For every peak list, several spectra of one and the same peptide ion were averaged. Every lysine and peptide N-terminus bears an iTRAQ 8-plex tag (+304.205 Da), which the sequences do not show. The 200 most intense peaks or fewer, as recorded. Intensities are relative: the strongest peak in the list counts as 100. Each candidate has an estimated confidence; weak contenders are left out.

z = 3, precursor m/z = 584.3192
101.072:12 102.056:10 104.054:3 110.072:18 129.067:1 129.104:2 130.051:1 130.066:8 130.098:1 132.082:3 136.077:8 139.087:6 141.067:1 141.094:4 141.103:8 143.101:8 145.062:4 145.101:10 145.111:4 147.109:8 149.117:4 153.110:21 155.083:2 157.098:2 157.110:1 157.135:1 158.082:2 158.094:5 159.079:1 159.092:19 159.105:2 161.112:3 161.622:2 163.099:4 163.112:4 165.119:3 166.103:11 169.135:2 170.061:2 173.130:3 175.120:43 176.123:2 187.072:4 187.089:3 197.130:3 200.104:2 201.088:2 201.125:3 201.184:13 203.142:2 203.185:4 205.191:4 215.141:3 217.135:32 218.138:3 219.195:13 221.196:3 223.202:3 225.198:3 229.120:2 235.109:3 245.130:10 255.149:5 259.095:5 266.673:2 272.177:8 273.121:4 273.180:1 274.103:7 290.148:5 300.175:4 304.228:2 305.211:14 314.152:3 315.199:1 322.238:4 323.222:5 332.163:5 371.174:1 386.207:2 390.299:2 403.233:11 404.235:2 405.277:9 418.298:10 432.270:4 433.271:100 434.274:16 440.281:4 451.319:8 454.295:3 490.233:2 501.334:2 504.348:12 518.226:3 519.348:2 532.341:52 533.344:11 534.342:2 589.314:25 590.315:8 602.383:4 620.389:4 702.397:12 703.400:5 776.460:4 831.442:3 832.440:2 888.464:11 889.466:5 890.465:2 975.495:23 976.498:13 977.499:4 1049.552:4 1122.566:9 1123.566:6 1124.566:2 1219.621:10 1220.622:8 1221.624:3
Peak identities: {"433.271": "b1", "532.341": "b2", "175.120": "y1", "217.135": "PF-CO internal", "589.314": "y4", "975.495": "y8", "159.092": "imm. W", "434.274": "b1 iso1", "305.211": "intact tag", "976.498": "y8 iso1", "702.397": "y5", "101.072": "imm. Q", "504.348": "a2", "533.344": "b2 iso1", "888.464": "y7", "403.233": "y3", "245.130": "PF internal", "102.056": "imm. E", "1219.621": "y10", "1122.566": "y9", "405.277": "a1", "590.315": "y4 iso1", "272.177": "IW-CO internal", "1220.622": "y10 iso1", "274.103": "SGE internal", "1123.566": "y9 iso1", "290.148": "y2", "889.466": "y7 iso1", "703.400": "y5 iso1", "158.094": "y1-NH3", "332.163": "PFS internal", "273.121": "y2-NH3", "977.499": "y8 iso2", "300.175": "IW internal", "145.062": "SG internal", "187.072": "GE internal", "776.460": "b4", "218.138": "PF-CO internal iso1", "314.152": "PFS-H2O internal", "831.442": "y6", "197.130": "VP internal", "518.226": "PFSGE internal", "1221.624": "y10 iso2", "235.109": "FS internal", "201.125": "ID-CO internal", "176.123": "y1 iso1", "1124.566": "y9 iso2", "386.207": "y3-NH3", "534.342": "b2 iso2", "404.235": "y3 iso1", "229.120": "ID internal", "832.440": "y6 iso1", "169.135": "VP-CO internal", "890.465": "y7 iso2", "273.180": "IW-CO internal iso1", "159.079": "GE-CO internal", "157.110": "y1-H2O"}
Call: QVPFSGEIWIDR, 0.99
PTMs: only the fixed ones
Intensity explained: 67%
Bonds covered: 11 of 11
From protein: Glutamine--tRNA ligase (glnS, P00962)
Species: Escherichia coli
Order not shown by the fragments: none

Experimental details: Derived from Escherichia coli. Method used for fragmentation: HCD.